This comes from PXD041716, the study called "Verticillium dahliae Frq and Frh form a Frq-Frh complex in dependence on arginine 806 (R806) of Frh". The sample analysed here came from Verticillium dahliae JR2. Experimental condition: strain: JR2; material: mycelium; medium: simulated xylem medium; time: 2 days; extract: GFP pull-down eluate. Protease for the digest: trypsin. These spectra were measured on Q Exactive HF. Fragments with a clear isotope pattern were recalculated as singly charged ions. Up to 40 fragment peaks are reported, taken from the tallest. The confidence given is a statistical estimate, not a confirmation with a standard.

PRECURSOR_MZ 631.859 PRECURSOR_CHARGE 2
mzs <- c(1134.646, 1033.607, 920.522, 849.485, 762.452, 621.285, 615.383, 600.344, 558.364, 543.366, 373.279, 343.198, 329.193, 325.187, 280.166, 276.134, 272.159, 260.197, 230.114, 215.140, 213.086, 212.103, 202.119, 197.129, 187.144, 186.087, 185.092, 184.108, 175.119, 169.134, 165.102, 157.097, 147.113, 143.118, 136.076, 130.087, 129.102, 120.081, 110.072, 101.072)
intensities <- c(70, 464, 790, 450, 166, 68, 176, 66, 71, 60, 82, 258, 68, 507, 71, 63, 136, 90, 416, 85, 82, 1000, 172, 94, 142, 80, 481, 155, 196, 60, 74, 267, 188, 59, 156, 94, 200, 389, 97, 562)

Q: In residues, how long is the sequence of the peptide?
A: A total of 12 residues.

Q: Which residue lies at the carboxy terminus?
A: It is lysine (K).

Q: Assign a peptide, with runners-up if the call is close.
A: {"(cam)-ATIASFGGQLLK": "fairly confident, 85%"}

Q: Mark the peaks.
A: 212.103 = b2-18; 920.522 = y9; 101.072 = a1; 325.187 = b3-18; 1033.607 = y10; 849.485 = y8; 230.114 = b2; 120.081 = Imm-F; 343.198 = b3; 129.102 = y1-18; 147.113 = y1; 615.383 = y6; 202.119 = a2; 762.452 = y7; 187.144 = int(TI-28); 272.159 = int(IAS); 197.129 = int(TI-18); 130.087 = y1-17; 260.197 = y2; 215.140 = int(TI); 373.279 = y3; 186.087 = int(GQ); 558.364 = y5; 1134.646 = y11

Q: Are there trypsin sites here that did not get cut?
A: No missed sites.

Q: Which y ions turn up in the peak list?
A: y1, y2, y3, y5, y6, y7, y8, y9, y10 and y11.

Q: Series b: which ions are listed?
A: b2 and b3.

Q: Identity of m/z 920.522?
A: The ion y9 gives the peak at m/z 920.522; it corresponds to the last 9 residues (ASFGGQLLK), charge 1+.